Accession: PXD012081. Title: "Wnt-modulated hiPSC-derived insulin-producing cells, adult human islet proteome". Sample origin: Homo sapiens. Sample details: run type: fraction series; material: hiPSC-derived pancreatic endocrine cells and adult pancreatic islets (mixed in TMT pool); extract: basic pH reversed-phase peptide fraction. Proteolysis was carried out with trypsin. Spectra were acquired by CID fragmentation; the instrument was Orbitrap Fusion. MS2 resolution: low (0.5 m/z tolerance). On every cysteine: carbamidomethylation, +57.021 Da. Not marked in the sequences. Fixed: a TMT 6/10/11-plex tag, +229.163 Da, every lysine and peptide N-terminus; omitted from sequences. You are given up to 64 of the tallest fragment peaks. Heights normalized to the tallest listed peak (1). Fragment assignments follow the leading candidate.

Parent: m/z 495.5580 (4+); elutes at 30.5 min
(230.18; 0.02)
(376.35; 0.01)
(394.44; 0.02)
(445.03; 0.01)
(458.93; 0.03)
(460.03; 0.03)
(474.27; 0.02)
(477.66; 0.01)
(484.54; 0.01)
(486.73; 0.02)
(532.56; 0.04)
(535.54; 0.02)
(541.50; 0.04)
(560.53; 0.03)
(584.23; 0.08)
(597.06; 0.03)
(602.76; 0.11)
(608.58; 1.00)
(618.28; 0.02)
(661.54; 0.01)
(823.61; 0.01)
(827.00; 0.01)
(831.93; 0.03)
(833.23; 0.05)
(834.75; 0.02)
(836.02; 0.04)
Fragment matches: y5++ = 532.56, y6++ +E = 597.06, y8+++ +KE = 560.53, b3++ +AKE = 394.44, b4++ +E = 458.93
Best candidate: AKEEGSWKK
P(correct): 90%
Runners-up: none found
PTMs: only the fixed ones
Formula: C79[13C]16H155N17[15N]4O23
Theoretical neutral mass: 1978.2023 Da
Precursor error: +0.3 ppm
Bond coverage: 3 of 8
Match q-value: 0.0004
From protein: Sodium/potassium-transporting ATPase subunit beta-1 (ATP1B1, P05026)
Residues: 6-14
Organism: Homo sapiens
Observed mass: 1978.203 Da